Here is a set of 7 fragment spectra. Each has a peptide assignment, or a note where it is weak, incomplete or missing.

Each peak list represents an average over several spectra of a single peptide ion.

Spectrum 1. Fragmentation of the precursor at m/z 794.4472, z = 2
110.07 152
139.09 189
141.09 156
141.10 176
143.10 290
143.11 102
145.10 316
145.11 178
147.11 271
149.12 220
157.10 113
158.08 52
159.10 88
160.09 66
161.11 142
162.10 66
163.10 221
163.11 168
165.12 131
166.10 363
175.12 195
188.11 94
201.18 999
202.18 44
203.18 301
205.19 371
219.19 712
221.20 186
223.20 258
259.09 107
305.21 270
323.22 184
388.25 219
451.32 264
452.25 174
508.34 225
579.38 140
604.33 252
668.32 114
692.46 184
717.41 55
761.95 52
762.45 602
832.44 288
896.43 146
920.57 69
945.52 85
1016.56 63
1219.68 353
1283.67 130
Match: [iTRAQ8plex]-M[Oxidation]TDLDLAGK[iTRAQ8plex]
Chance of being right: 0.90
PTMs: an iTRAQ 8-plex tag on the N-terminus, oxidation on M1 and an iTRAQ 8-plex tag on K9
Monoisotopic mass: 1586.8799 Da
Protein: Phosphoglycerate kinase (pgk, P0A799)
Species: Escherichia coli
Fragment matches:
305.21  intact tag
451.32  y1
452.25  b1
508.34  y2
579.38  y3
604.33  b3-CH4SO
668.32  b3
692.46  y4
717.41  b4-CH4SO
762.45  prec-CH4SO(2+)
832.44  b5-CH4SO
896.43  b5
920.57  y6
945.52  b6-CH4SO
1016.56  b7-CH4SO

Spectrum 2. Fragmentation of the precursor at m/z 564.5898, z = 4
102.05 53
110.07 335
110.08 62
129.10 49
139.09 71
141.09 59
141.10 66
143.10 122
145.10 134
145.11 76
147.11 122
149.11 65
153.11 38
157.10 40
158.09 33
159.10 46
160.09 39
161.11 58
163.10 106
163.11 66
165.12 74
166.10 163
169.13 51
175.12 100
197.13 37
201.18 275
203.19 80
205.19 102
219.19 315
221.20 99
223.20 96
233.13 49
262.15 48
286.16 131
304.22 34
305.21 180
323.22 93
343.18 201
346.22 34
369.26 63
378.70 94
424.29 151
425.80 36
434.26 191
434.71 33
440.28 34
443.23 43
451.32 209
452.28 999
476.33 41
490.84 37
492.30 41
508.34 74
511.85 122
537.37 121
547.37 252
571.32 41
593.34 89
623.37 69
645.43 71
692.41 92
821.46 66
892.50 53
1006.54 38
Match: [iTRAQ8plex]-K[iTRAQ8plex]ITAAPVVDEN[Deamidated]GK[iTRAQ8plex]
Chance of being right: 0.90
PTMs: an iTRAQ 8-plex tag on the N-terminus, an iTRAQ 8-plex tag on K1, deamidation on N11 and an iTRAQ 8-plex tag on K13
Monoisotopic mass: 2254.3301 Da
Protein: Arabinose 5-phosphate isomerase GutQ (gutQ, P17115)
Species: Escherichia coli
Fragment matches:
102.05  E immonium
305.21  intact tag
369.26  b1(2+)
425.80  b2(2+)
451.32  y1
476.33  b3(2+)
508.34  y2
511.85  b4(2+)
547.37  b5(2+)
623.37  y3
645.43  b7(2+)

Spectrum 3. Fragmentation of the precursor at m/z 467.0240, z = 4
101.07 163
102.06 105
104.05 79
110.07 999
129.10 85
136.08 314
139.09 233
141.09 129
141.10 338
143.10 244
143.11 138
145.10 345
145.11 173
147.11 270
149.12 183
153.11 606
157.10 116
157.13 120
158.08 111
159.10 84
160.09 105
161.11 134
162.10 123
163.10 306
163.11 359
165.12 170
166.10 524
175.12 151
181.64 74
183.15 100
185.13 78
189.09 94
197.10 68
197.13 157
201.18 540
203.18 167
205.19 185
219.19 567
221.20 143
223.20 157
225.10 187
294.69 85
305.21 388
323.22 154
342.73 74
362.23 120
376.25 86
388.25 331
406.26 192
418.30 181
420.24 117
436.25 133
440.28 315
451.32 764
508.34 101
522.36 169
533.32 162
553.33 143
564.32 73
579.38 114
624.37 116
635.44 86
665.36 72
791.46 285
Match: [iTRAQ8plex]-TFAIISHPDAGK[iTRAQ8plex]
Chance of being right: 0.99
PTMs: an iTRAQ 8-plex tag on the N-terminus and an iTRAQ 8-plex tag on K12
Monoisotopic mass: 1864.0668 Da
Protein: Peptide chain release factor RF3 (prfC, P0A7I4)
Species: Escherichia coli
Fragment matches:
110.07  H immonium
305.21  intact tag
406.26  b1
451.32  y1
508.34  y2
553.33  b2
579.38  y3
624.37  b3
791.46  y5

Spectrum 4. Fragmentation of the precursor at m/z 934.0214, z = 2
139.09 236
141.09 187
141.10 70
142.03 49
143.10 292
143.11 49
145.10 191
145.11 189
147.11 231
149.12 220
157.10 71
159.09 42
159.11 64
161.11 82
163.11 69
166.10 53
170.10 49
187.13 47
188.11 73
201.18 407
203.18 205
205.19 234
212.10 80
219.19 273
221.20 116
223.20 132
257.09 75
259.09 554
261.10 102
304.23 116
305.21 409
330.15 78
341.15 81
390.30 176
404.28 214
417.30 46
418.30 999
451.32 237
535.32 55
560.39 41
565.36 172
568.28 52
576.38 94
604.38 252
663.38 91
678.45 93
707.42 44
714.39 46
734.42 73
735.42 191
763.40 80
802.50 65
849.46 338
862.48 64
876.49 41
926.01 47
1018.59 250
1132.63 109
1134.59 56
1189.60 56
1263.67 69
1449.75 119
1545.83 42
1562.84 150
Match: [iTRAQ8plex]-IWMNPNELNK[iTRAQ8plex]
Chance of being right: 0.99
PTMs: an iTRAQ 8-plex tag on the N-terminus and an iTRAQ 8-plex tag on K10
Monoisotopic mass: 1866.0283 Da
Protein: Multidrug efflux pump subunit AcrB (acrB, P31224)
Species: Escherichia coli
Fragment matches:
159.09  W immonium
305.21  intact tag
341.15  int(PNE)
390.30  a1
418.30  b1
451.32  y1
565.36  y2
568.28  int(PNELN)
576.38  a2
604.38  b2
678.45  y3
707.42  a3
735.42  b3
849.46  b4
1018.59  y6
1132.63  y7
1189.60  b7
1263.67  y8
1449.75  y9

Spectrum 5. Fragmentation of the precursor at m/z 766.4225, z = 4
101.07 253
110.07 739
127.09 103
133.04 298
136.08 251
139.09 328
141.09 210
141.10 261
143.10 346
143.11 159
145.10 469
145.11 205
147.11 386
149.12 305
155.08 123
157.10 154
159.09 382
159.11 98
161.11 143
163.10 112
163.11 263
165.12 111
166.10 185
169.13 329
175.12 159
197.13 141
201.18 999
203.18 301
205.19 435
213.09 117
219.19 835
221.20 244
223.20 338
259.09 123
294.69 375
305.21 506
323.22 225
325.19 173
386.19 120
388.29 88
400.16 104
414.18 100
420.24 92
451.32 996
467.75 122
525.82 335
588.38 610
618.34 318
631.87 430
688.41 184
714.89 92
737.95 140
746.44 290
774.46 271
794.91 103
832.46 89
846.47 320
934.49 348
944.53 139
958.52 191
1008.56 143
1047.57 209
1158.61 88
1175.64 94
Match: [iTRAQ8plex]-PTDK[iTRAQ8plex]PN[Deamidated]LVC[Carbamidomethyl]GPVQIC[Carbamidomethyl]WHK[iTRAQ8plex]
Chance of being right: 0.99
PTMs: an iTRAQ 8-plex tag on the N-terminus, an iTRAQ 8-plex tag on K4, deamidation on N6, carbamidomethylation on C9, carbamidomethylation on C15 and an iTRAQ 8-plex tag on K18
Monoisotopic mass: 3061.6609 Da
Fragment matches:
101.07  Q immonium
110.07  H immonium
133.04  C(cam) immonium
159.09  W immonium
294.69  y2(2+)
305.21  intact tag
325.19  int(PVQ)
414.18  int(VC[Carbamidomethyl]GP)
451.32  y1
467.75  y4(2+)
525.82  b4(2+)
588.38  y2
618.34  b3
631.87  b6(2+)
688.41  b7(2+)
714.89  y9(2+)
737.95  b8(2+)
746.44  int(TDK[iTRAQ8plex]P)
774.46  y3
794.91  y10(2+)
846.47  b10(2+)
934.49  y4
944.53  b12(2+)
1008.56  b13(2+)
1047.57  y5
1158.61  y6-NH3
1175.64  y6

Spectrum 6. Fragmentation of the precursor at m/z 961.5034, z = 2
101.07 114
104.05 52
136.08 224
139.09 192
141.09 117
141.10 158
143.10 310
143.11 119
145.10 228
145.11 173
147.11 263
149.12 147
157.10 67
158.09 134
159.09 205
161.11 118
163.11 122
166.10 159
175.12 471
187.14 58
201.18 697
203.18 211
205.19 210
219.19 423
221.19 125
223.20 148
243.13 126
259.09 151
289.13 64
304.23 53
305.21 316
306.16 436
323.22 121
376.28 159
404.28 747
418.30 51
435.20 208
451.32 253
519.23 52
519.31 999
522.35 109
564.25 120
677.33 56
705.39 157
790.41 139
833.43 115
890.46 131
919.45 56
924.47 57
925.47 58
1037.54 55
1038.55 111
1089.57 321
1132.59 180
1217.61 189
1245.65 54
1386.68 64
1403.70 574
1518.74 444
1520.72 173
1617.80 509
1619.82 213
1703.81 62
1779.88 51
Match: [iTRAQ8plex]-VDWQGLEIIEEMR
Chance of being right: 0.99
PTMs: an iTRAQ 8-plex tag on the N-terminus
Monoisotopic mass: 1920.9922 Da
Protein: Lipid A biosynthesis myristoyltransferase (lpxM, P24205)
Species: Escherichia coli
Fragment matches:
101.07  Q immonium
104.05  M immonium
158.09  y1-NH3
159.09  W immonium
175.12  y1
243.13  int(LE)
259.09  int(EE)
289.13  y2-NH3
305.21  intact tag
306.16  y2
376.28  a1
404.28  b1
435.20  y3
519.31  b2
564.25  y4
677.33  y5
705.39  b3
790.41  y6
833.43  b4
890.46  b5
919.45  y7
1089.57  y9
1132.59  b7
1217.61  y10
1245.65  b8
1386.68  y11-NH3
1403.70  y11
1518.74  y12

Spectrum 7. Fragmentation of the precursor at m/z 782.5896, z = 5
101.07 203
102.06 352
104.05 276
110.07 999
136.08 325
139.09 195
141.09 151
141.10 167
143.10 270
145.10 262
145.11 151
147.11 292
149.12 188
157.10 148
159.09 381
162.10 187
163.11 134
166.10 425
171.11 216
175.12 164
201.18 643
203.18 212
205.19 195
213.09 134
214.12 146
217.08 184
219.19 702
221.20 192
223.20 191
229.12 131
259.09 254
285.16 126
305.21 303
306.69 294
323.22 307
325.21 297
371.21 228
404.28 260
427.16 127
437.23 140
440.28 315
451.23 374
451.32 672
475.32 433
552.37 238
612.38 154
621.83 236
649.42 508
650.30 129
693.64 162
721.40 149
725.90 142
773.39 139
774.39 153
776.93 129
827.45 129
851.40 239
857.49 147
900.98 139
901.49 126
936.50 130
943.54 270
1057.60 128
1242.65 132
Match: [iTRAQ8plex]-SN[Deamidated]NTEPTWFPDSQN[Deamidated]LAFTSDQAGRPQVYK[iTRAQ8plex]
Chance of being right: 0.30
Next best: [iTRAQ8plex]-SNN[Deamidated]TEPTWFPDSQN[Deamidated]LAFTSDQAGRPQVYK[iTRAQ8plex] - 0.25; something else - 0.45
Too few site-determining ions to place the modification firmly.
Fragment matches (best match):
101.07  Q immonium
102.06  E immonium
136.08  Y immonium
159.09  W immonium
305.21  intact tag
451.32  y1
776.93  y11(2+)
827.45  y12(2+)
851.40  b5
900.98  y13(2+)
901.49  y13(2+) iso1
936.50  y14(2+)

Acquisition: The sample was sourced from Escherichia coli. The technique used to fragment the peptides was HCD.